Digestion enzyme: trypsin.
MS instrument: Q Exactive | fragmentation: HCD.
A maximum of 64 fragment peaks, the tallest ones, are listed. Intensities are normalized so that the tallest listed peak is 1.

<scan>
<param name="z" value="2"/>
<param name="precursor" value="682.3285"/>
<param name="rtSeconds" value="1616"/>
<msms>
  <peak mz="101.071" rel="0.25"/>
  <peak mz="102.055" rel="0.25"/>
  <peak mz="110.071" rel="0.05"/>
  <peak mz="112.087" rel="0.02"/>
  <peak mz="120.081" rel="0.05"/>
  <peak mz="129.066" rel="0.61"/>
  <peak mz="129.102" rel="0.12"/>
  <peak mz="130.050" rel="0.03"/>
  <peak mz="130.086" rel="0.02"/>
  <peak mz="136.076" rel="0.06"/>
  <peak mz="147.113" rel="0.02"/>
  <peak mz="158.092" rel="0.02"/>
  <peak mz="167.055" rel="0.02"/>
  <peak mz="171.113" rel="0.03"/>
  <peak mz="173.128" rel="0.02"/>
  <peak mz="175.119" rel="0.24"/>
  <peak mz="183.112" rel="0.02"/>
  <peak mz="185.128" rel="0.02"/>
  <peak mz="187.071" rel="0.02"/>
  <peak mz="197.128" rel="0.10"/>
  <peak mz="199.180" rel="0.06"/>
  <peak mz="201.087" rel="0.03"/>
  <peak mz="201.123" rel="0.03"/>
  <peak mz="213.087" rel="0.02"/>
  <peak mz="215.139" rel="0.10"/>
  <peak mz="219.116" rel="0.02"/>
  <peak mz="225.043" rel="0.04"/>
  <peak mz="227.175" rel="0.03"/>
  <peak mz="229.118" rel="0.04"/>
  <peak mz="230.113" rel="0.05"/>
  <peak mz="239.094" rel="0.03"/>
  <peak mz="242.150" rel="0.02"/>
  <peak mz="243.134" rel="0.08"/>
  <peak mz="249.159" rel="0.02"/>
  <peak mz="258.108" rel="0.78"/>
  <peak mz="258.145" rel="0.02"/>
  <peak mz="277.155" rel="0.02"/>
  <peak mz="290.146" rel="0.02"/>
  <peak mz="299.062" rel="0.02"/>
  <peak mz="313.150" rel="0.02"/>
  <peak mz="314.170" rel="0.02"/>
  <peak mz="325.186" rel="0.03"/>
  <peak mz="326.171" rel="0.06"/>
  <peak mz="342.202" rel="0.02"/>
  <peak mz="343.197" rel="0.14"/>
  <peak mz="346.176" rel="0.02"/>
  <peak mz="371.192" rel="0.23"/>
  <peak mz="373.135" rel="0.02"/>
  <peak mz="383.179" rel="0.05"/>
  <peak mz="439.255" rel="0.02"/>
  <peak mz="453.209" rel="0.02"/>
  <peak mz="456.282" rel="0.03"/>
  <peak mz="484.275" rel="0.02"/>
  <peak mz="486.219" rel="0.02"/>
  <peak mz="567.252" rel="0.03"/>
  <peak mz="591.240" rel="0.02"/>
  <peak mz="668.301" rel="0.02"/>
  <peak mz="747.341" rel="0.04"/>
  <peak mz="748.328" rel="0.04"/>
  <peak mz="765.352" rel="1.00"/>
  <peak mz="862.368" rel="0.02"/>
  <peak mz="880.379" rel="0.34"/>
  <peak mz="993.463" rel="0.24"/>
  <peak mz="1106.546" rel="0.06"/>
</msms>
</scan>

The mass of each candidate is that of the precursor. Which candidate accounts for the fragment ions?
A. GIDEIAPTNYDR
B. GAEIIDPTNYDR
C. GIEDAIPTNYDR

It is B, GAEIIDPTNYDR.

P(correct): 0.99
Fragment assignments: 765.352 = y6; 258.108 = b3; 129.066 = b2; 880.379 = y7; 102.055 = imm. E; 101.071 = a2; 175.119 = y1; 993.463 = y8; 371.192 = b4; 343.197 = a4; 215.139 = EI-CO internal; 243.134 = EI internal; 326.171 = IDP internal; 199.180 = II-CO internal; 136.076 = imm. Y; 1106.546 = y9; 383.179 = y6++; 230.113 = a3; 229.118 = ID internal; 747.341 = y6-H2O; 748.328 = y6-NH3; 201.123 = ID-CO internal; 456.282 = a5; 227.175 = II internal; 567.252 = y4; 201.087 = AE internal; 484.275 = b5; 314.170 = AEI internal; 290.146 = y2; 591.240 = PTNYD internal; 668.301 = y5; 342.202 = IID internal; 453.209 = y3; 213.087 = DP internal; 313.150 = PTN internal; 158.092 = y1-NH3; 862.368 = y7-H2O; 439.255 = IIDP internal; 112.087 = imm. R-NH3